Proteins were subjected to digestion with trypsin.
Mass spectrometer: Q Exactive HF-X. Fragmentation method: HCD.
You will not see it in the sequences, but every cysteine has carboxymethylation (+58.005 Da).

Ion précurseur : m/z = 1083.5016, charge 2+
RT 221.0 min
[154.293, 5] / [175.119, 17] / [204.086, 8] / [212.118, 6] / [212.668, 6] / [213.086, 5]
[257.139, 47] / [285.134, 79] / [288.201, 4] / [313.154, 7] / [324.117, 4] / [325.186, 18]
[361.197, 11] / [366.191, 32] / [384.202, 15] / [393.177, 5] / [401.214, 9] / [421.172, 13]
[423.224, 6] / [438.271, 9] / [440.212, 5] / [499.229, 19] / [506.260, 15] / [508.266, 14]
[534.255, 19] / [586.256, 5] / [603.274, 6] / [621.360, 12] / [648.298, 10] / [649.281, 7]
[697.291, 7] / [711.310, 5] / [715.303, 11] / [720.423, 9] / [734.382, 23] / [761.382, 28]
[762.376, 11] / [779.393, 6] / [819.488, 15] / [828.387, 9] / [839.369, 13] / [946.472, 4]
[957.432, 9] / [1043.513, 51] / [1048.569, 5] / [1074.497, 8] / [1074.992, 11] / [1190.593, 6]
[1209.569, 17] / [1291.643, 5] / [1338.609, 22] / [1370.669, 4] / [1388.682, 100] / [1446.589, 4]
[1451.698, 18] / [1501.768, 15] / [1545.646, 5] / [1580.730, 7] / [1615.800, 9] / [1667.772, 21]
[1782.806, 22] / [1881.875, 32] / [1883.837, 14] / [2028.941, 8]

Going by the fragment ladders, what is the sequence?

For precursor m/z 1083.5016 and charge 2+: neutral mass 2164.989 Da.

Stepping through the y ions from the C-terminus, beginning from water plus a proton (19.018):
y1 175.119: +156.101 = R
y2 361.197: +186.078 = W
y3 508.266: +147.069 = F
y4 621.360: +113.094 = L/I
y5 720.423: +99.063 = V
y6 819.488: +99.065 = V
y8 1048.569: +229.081 = a gap consistent with D + N
y9 1209.569: +161.000 = C(+58.01)
y10 1338.609: +129.040 = E
y11 1451.698: +113.089 = L/I
y12 1580.730: +129.032 = E
y13 1667.772: +87.042 = S
y14 1782.806: +115.034 = D
y15 1881.875: +99.069 = V
y16 2028.941: +147.066 = F
Between the last y ion and the whole peptide (MH+): 137.05 = H

With a proton (1.007) as the starting point, the b ladder from the N-terminus reads:
b2 285.134: +284.127 = a gap consistent with F + H
b3 384.202: +99.068 = V
b4 499.229: +115.027 = D
b5 586.256: +87.027 = S
b6 715.303: +129.047 = E
b7 828.387: +113.084 = L/I
b8 957.432: +129.045 = E
b 1446.589: +489.157 = a gap, left open
b 1545.646: +99.057 = V

So far the sequence reads HFVDSELEC<gap 229.081>VVLFWR, with masses in place of the unread parts. L stands for leucine or isoleucine, which have the same mass.

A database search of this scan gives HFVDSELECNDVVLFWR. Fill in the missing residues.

229.081 Da is ND, whose residues add up to 229.070.
Peptide mass: 2164.989 Da (calculated).

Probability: 0.99
Ions assigned:
m/z 175.12: y1+
m/z 361.20: y2+
m/z 508.27: y3+
m/z 621.36: y4+
m/z 720.42: y5+
m/z 819.49: y6+
m/z 1048.57: y8+
m/z 1209.57: y9+
m/z 1338.61: y10+
m/z 1451.70: y11+
m/z 1580.73: y12+
m/z 1667.77: y13+
m/z 1782.81: y14+
m/z 1881.88: y15+
m/z 2028.94: y16+
m/z 285.13: b2+
m/z 384.20: b3+
m/z 499.23: b4+
m/z 586.26: b5+
m/z 715.30: b6+
m/z 828.39: b7+
m/z 957.43: b8+
m/z 1446.59: b12+
m/z 1545.65: b13+
m/z 366.19: b3-H2O+
m/z 697.29: b6-H2O+
m/z 257.14: a2+
m/z 1074.50: parent-H2O++
m/z 1074.99: parent-NH3++
Probable second peptide in the scan: EPDPLNLPTFPPDYGLPER, 2+, precursor 1084.04. Ions: y3+ 401.21, y6+ 734.38, b7+ 779.39, y9+ 1043.51, y12+ 1388.68, y13+ 1501.77, y14+ 1615.80